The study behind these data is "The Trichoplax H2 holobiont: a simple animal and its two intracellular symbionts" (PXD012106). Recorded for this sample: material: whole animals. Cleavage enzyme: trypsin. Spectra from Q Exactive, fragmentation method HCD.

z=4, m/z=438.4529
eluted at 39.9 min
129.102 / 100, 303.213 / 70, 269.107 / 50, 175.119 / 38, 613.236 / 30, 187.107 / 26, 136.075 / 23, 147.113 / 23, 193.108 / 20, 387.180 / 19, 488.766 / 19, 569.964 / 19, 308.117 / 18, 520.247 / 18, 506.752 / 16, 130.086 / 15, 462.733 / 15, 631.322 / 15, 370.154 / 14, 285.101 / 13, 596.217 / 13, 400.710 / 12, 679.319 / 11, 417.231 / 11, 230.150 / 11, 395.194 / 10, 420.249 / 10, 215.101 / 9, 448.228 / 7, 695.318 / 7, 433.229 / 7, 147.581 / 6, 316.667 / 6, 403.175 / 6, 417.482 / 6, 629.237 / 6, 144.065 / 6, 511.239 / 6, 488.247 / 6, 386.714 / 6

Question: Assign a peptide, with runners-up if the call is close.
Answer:
1. HMTQDVDTKYHTM(+15.99)K (confidence 0.99)

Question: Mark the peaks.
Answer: 129.102 = y1-H2O | 130.086 = y1-NH3 | 136.075 = imm. Y | 147.113 = y1 | 230.150 = y2-CH4SO | 269.107 = b2 | 370.154 = b3 | 395.194 = y3 | 462.733 = y7++ | 488.247 = y8-CH4SO++ | 511.239 = y8-H2O++ | 520.247 = y8++ | 596.217 = b5-NH3 | 613.236 = b5 | 631.322 = y5-CH4SO | 695.318 = y5

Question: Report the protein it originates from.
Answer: Tetraspanin (TRIADDRAFT_58643, B3S398, Trichoplax adhaerens), residues 122 to 135.

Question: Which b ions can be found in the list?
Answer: b2, b3 and b5.

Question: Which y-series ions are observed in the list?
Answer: y1, y3, y5, y7 and y8.